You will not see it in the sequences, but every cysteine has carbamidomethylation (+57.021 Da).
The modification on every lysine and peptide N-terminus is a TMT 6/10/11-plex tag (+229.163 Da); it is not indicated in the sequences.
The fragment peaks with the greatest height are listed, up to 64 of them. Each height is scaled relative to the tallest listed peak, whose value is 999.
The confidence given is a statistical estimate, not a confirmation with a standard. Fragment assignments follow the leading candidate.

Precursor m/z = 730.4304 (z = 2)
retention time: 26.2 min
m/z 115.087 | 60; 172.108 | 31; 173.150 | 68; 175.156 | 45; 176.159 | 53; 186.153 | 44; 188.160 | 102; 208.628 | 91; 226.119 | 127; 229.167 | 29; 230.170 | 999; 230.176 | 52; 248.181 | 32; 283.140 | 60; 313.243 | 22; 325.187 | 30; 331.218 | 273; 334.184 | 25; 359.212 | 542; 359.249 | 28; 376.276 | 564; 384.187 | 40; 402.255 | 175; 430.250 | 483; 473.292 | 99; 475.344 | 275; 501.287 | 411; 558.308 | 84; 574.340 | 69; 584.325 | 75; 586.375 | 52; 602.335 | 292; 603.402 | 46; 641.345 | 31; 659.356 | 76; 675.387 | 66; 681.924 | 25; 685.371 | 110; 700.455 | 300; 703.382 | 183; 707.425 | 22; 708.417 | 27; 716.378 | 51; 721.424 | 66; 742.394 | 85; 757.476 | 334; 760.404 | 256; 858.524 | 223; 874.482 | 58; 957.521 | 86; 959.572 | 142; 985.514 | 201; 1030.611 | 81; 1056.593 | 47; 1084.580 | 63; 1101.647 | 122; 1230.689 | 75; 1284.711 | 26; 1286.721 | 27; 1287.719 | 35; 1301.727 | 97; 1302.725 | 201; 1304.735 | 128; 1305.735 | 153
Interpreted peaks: y1 = 376.28 | y2 = 475.34 | y3 = 603.40 | y4 = 700.46 | y5 = 757.48 | y6 = 858.52 | y7 = 959.57 | y8 = 1030.61 | y9 = 1101.65 | b1 = 359.21 | b2 = 430.25 | b3 = 501.29 | b4 = 602.34 | b5 = 703.38 | b6 = 760.40 | b8 = 985.51 | b9 = 1084.58 | y1-NH3 = 359.25 | y3-NH3 = 586.38 | b4-H2O = 584.33 | b5-H2O = 685.37 | b6-H2O = 742.39 | a1 = 331.22 | a2 = 402.26 | a3 = 473.29 | a4 = 574.34 | a5 = 675.39 | a8 = 957.52 | a9 = 1056.59 | parent-H2O(2+) = 721.42 | PQ internal = 226.12 | GPQ internal = 283.14 | PQV internal = 325.19 | TGPQ internal = 384.19 | tag ion = 230.17
Peptide candidates:
#1 EAATTGPQVK, secure, 99%
Monoisotopic mass: 1458.8448 Da
Precursor error: +1.0 ppm
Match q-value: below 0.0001
Precursor neutral mass: 1458.846 Da
Order not shown by the fragments: none

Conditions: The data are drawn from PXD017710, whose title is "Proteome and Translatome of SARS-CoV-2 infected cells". The biological material was derived from Homo sapiens. Experimental condition: run type: fraction series; material: cells; fraction: 3. The protease here was trypsin. Setup: Q Exactive HF, HCD.